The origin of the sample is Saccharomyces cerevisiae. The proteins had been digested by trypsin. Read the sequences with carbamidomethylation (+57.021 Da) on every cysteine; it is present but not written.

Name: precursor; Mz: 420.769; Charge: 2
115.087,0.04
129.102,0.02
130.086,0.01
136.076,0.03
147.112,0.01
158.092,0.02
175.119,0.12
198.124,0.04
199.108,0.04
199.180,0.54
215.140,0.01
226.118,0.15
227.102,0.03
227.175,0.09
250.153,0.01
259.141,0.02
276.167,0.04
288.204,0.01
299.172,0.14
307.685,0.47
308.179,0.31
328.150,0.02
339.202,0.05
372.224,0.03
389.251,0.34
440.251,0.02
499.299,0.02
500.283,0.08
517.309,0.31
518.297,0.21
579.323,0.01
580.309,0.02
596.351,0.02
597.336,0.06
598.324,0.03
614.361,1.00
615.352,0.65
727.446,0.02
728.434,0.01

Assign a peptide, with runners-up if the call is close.
ILPQLTR, probability 99%

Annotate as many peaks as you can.
- y1-NH3, 158.092
- y1, 175.119
- int(PQ-CO), 198.124
- a2, 199.180
- int(LT), 215.140
- int(PQ), 226.118
- b2, 227.175
- y4-H2O++, 250.153
- y2-NH3, 259.141
- y2, 276.167
- y5-NH3++, 299.172
- y5++, 307.685
- int(LPQ), 339.202
- y3-NH3, 372.224
- y3, 389.251
- int(PQLT), 440.251
- y4-H2O, 499.299
- y4-NH3, 500.283
- y4, 517.309
- y5-H2O, 596.351
- y5-NH3, 597.336
- y5, 614.361
- y6, 727.446

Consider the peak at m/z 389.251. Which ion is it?
The peak at m/z 389.251 belongs to y3, i.e. the last 3 residues (LTR), charge 1+.

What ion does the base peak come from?
m/z 614.361 is labelled y5, which refers to the last 5 residues (PQLTR), charge 1+.

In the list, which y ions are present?
y1, y2, y3, y4, y5 and y6.

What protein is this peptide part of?
3-keto-steroid reductase ERG27 (ERG27, Q12452), residues 164 to 170.